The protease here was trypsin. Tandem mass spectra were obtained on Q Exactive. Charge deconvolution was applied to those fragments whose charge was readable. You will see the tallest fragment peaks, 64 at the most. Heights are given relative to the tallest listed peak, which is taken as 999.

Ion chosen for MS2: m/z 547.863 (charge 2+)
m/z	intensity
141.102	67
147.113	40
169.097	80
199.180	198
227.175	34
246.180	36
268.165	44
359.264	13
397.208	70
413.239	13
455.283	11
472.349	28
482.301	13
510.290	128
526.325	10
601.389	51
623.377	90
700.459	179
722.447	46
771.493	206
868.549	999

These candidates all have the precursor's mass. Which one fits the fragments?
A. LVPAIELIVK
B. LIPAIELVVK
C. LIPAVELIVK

(C)
Matches among the b and y ions: 6 for A, 6 for B and 10 for C.

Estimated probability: 99%
Fragment assignments:
868.55 y8
771.49 y7
199.18 a2
700.46 y6
510.29 internal PAVEL
623.38 b6
169.10 internal PA
397.21 internal PAVE
141.10 internal PA-CO
601.39 y5
268.17 internal PAV
147.11 y1
246.18 y2
227.18 b2
472.35 y4
359.26 y3
413.24 internal AVEL
455.28 internal VELI